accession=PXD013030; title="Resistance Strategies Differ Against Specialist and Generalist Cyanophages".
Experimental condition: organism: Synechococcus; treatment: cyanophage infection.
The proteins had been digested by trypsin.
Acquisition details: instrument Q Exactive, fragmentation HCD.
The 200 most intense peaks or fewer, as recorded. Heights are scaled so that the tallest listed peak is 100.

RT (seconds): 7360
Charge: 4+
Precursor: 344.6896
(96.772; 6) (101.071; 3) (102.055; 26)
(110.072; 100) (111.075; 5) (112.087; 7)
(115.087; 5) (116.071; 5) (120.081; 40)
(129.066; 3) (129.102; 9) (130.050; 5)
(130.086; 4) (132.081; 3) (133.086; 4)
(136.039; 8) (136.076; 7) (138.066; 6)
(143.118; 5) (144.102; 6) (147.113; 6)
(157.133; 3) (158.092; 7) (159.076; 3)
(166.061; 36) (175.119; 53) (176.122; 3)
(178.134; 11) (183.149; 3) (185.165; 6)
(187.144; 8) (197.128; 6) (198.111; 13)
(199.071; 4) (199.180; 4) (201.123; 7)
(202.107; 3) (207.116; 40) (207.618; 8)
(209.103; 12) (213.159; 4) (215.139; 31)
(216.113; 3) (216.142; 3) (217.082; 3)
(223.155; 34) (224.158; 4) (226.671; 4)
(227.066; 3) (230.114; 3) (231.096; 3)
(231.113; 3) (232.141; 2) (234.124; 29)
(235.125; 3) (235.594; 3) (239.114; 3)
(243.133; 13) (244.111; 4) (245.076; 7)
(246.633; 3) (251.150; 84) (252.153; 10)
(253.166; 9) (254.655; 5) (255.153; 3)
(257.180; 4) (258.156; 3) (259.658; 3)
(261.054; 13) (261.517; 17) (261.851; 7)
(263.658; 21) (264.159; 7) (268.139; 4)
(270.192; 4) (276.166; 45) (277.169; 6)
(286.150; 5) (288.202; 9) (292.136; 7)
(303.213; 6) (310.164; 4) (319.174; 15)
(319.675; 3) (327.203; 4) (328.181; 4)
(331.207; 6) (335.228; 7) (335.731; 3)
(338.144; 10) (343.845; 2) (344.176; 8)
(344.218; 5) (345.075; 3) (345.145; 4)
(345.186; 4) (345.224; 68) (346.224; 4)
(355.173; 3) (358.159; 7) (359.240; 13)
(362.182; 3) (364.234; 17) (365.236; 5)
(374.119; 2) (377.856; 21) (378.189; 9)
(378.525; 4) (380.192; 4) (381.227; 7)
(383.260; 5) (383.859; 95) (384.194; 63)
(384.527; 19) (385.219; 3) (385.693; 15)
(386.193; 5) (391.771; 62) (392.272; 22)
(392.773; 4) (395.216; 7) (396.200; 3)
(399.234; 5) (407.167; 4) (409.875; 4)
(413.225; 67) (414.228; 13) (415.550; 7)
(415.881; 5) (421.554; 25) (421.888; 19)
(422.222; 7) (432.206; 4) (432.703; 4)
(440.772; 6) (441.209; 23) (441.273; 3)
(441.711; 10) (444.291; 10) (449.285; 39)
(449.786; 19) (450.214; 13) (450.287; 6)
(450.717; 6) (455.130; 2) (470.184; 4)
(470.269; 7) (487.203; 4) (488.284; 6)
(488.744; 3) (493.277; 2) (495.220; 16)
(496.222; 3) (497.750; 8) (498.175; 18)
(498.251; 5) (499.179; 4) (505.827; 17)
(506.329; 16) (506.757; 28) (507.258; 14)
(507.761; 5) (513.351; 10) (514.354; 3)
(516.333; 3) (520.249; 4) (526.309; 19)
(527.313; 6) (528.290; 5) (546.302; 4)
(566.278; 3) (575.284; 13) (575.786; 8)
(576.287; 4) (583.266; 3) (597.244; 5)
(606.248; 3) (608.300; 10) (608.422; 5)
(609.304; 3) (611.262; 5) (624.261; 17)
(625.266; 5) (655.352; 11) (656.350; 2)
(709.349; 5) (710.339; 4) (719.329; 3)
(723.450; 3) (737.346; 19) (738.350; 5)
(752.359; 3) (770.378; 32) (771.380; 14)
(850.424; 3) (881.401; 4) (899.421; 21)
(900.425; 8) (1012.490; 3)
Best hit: LLHLEDELHTR
Reliability: 99%
Competing matches: none found
PTMs: none; Theoretical neutral mass: 1374.7256 Da; Mass error: +2.7 ppm; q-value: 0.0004
Fragment assignments:
- 110.07: imm H
- 383.86: y9^3
- 251.15: int LH
- 413.23: y3
- 384.19: y9^3 isotope
- 175.12: y1
- 276.17: y2
- 207.12: y3^2
- 223.16: int LH-CO
- 770.38: y6
- 215.14: int LE-CO
- 506.76: y8^2
- 102.06: imm E
- 421.55: y10^3
- 441.21: y7-H2O^2
- 263.66: y4^2
- 899.42: y7
- 526.31: y4
- 384.53: y9^3 2nd isotope
- 421.89: y10^3 isotope
- 364.23: b3
- 495.22: int HLED
- 385.69: y6^2
- 319.17: y5-H2O^2
- 507.26: y8^2 isotope
- 771.38: y6 isotope
- 414.23: y3 isotope
- 243.13: int LE
- 450.21: y7^2
- 575.28: y9^2
- 198.11: y3-H2O^2
- 655.35: y5
- 252.15: int LH isotope
- 441.71: y7-H2O^2 isotope
- 575.79: y9^2 isotope
- 497.75: y8-H2O^2
- 207.62: y3^2 isotope
- 900.43: y7 isotope
- 245.08: int ED
- 112.09: imm R-NH3
- 158.09: y1-NH3
- 395.22: y3-H2O
- 264.16: y4^2 isotope
- 358.16: int LED
- 422.22: y10^3 2nd isotope
- 277.17: y2 isotope
- 450.72: y7^2 isotope
- 527.31: y4 isotope
- 111.08: imm H isotope
- 365.24: b3 isotope
- 386.19: y6^2 isotope
- 254.66: y4-H2O^2
- 498.25: y8-H2O^2 isotope
- 507.76: y8^2 2nd isotope
- 199.18: a2
- 576.29: y9^2 2nd isotope
- 487.20: int LEDE
- 224.16: int LH-CO isotope
- 328.18: y5^2
- 380.19: int HLE
- 227.07: int ED-H2O
- 362.18: int HLE-H2O
- 217.08: int ED-CO
- 396.20: y3-NH3
- 239.11: int HT
- 216.14: int LE-CO isotope
- 319.68: y5-H2O^2 isotope
- 566.28: y9-H2O^2
- 258.16: y2-H2O
- 850.42: b7
- 176.12: y1 isotope
- 496.22: int HLED isotope
- 493.28: int LHLE
- 374.12: int EDE
- 656.35: y5 isotope